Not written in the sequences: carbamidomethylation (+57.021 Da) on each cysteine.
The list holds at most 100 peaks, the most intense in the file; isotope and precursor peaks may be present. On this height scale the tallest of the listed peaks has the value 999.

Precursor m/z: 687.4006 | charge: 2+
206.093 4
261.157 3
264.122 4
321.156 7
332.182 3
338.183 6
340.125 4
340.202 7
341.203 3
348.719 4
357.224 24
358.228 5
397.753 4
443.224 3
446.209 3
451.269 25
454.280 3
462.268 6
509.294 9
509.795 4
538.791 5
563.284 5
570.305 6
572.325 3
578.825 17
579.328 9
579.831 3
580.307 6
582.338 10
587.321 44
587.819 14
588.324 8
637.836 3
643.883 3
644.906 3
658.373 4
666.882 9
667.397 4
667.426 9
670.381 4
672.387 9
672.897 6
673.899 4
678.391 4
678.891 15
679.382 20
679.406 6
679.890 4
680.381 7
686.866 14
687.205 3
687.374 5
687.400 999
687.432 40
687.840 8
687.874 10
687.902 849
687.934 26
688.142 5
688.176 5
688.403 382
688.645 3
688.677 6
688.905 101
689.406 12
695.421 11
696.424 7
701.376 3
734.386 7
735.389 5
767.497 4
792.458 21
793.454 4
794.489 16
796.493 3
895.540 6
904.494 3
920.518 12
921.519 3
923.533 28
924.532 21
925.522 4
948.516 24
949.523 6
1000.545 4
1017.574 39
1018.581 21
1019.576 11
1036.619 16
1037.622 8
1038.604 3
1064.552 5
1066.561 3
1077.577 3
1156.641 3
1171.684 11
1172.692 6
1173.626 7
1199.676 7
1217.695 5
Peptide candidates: {"SLRPQIVEIYR": "99%"}
PTMs: none
Formula: C62H104N18O17
Theoretical neutral mass: 1372.7827 Da
Observed mass: 1372.787 Da
Peak annotations: 321.156 -> y2-NH3, 338.183 -> y2, 340.202 -> b3-NH3, 341.203 -> b3-NH3 M+1, 357.224 -> b3, 358.228 -> b3 M+1, 397.753 -> b7++, 451.269 -> y3, 454.280 -> b4, 462.268 -> b8++, 509.294 -> y8++, 509.795 -> y8++ M+1, 563.284 -> y4-NH3, 578.825 -> y9-NH3++, 579.328 -> y9-NH3++ M+1, 579.831 -> y9-NH3++ M+2, 580.307 -> y4, 582.338 -> b5, 643.883 -> y10++, 667.426 -> a6, 678.391 -> parent-H2O++, 678.891 -> parent-NH3++, 679.382 -> y5, 680.381 -> y5 M+1, 687.400 -> parent++, 695.421 -> b6, 696.424 -> b6 M+1, 792.458 -> y6, 794.489 -> b7, 895.540 -> a8, 920.518 -> y7, 921.519 -> y7 M+1, 923.533 -> b8, 924.532 -> b8 M+1, 1000.545 -> y8-NH3, 1017.574 -> y8, 1018.581 -> y8 M+1, 1019.576 -> y8 M+2, 1036.619 -> b9, 1037.622 -> b9 M+1, 1156.641 -> y9-NH3, 1171.684 -> a10, 1172.692 -> a10 M+1, 1199.676 -> b10

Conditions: The specimen is from Adineta vaga. Conditions of this sample: material: whole animal soluble protein extract. Protease: trypsin. Analysis was carried out on timsTOF Pro.